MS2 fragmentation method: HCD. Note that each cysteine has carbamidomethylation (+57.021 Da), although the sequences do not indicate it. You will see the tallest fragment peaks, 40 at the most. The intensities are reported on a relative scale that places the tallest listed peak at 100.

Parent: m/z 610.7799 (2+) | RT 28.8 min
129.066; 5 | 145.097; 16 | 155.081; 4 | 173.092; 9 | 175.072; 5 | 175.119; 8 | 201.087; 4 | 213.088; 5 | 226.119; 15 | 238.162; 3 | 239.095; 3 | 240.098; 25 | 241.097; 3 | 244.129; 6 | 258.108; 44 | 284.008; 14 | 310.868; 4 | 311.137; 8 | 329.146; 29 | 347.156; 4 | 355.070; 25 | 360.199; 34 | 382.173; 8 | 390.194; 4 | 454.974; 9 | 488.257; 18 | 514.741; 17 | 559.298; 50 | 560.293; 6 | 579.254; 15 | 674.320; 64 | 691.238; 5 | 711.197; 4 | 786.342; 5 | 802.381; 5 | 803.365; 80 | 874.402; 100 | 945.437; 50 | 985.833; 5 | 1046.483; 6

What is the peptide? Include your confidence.
SSTAAQ(+0.98)DAQGQR
ID confidence: 99%
Other possibilities: none

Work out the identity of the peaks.
y8 874.40
y7 803.37
y6 674.32
y5 559.30
y9 945.44
b3-H2O 258.11
y3 360.20
b4-H2O 329.15
y4 488.26
y10-H2O++ 514.74
int TA-CO 145.10
int TAA-H2O 226.12
int TA 173.09
y1 175.12
y10 1046.48
int TAA 244.13
y7-NH3 786.34
b2 175.07
int AQ(+0.98) 201.09
int TA-H2O 155.08
b4 347.16